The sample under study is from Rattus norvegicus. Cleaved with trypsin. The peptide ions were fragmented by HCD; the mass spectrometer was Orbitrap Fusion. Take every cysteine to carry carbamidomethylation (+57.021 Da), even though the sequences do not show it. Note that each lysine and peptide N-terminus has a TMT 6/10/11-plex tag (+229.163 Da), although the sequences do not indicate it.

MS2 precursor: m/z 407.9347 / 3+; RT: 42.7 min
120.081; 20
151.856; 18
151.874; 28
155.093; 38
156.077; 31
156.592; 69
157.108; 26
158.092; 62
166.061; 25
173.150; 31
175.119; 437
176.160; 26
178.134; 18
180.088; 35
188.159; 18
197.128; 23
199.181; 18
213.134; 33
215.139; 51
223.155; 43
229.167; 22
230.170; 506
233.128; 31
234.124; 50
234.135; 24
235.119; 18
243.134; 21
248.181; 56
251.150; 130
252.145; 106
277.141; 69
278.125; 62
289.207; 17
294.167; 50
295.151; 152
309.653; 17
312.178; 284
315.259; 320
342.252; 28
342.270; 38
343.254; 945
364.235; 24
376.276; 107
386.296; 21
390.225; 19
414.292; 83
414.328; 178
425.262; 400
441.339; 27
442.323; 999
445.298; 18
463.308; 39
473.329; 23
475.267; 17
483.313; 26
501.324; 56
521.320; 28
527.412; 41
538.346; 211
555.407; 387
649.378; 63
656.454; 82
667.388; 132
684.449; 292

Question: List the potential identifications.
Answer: LVLEILHR [0.99]

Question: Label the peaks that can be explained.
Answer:
442.323  b2
343.254  b1
230.170  whole tag
175.119  y1
425.262  y3
555.407  b3
315.259  a1
684.449  b4
312.178  y2
538.346  y4
414.328  a2
295.151  y2-NH3
667.388  y5
251.150  internal-LH
656.454  a4
156.592  y2²⁺
649.378  y5-H2O
158.092  y1-NH3
215.139  internal-LE-CO
294.167  y2-H2O
223.155  internal-LH-CO
527.412  a3
213.134  y3²⁺
521.320  y4-NH3
157.108  y1-H2O
364.235  internal-ILH
243.134  internal-LE

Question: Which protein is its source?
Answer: Transformation/transcription domain-associated protein (Trrap, A0ABK0M266), residues 92 to 99.

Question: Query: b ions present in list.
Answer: b1, b2, b3 and b4.